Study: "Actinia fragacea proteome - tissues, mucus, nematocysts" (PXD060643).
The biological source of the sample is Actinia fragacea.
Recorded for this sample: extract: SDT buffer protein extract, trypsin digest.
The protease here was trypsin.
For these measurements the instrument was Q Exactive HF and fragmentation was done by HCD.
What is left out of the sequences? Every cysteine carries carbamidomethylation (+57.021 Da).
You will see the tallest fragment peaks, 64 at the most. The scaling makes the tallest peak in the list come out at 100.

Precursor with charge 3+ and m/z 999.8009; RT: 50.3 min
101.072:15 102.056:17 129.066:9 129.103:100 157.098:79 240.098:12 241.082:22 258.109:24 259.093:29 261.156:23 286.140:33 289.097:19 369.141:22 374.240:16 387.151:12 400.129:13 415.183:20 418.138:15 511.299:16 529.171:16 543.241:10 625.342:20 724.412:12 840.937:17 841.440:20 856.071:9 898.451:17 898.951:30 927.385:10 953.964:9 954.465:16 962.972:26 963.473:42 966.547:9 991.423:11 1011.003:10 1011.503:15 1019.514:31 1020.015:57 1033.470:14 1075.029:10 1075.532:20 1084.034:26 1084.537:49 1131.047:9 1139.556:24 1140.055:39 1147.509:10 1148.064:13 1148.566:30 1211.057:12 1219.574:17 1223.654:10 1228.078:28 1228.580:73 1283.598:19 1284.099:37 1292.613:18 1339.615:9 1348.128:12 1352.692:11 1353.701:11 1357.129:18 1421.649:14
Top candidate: GVEEQCQELEDSLQEEQNKVNHLNK [99%]
Modifications: only the fixed ones; Calculated mass: 2996.3782 Da; Precursor mass error: +0.9 ppm; Explained intensity: 89%; Bond coverage: 18 of 24; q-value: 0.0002; Protein: Myosin heavy chain, striated muscle-like isoform X1 (LOC116299520, A0A6P8IE54); Position in protein: 988-1012
Interpreted peaks:
101.072  Q immonium
102.056  E immonium
129.103  a2+
157.098  b2+
240.098  EQ-H2O internal
241.082  EE-H2O internal
258.109  EQ internal
259.093  EE internal
261.156  y2+
286.140  b3+
289.097  QC internal
369.141  EEQ-H2O internal
374.240  y3+
387.151  EEQ internal
400.129  EQC-H2O internal
415.183  b4+
418.138  EQC internal
511.299  y4+
543.241  b5+
625.342  y5+
724.412  y6+
840.937  y14++
841.440  y14++ isotope
898.451  y15++
898.951  y15++ isotope
953.964  y16-H2O++
954.465  y16-NH3++
962.972  y16++
963.473  y16++ isotope
966.547  y8+
1011.003  y17-NH3++
1011.503  y17-NH3++ isotope
1019.514  y17++
1020.015  y17++ isotope
1075.029  y18-H2O++
1075.532  y18-H2O++ isotope
1084.034  y18++
1084.537  y18++ isotope
1139.556  y19-NH3++
1140.055  y19-NH3++ isotope
1148.064  y19++
1148.566  y19++ isotope
1219.574  y20-NH3++
1223.654  y10+
1228.078  y20++
1228.580  y20++ isotope
1283.598  y21-NH3++
1284.099  y21-NH3++ isotope
1348.128  y22-NH3++
1352.692  y11+
1353.701  y11+ isotope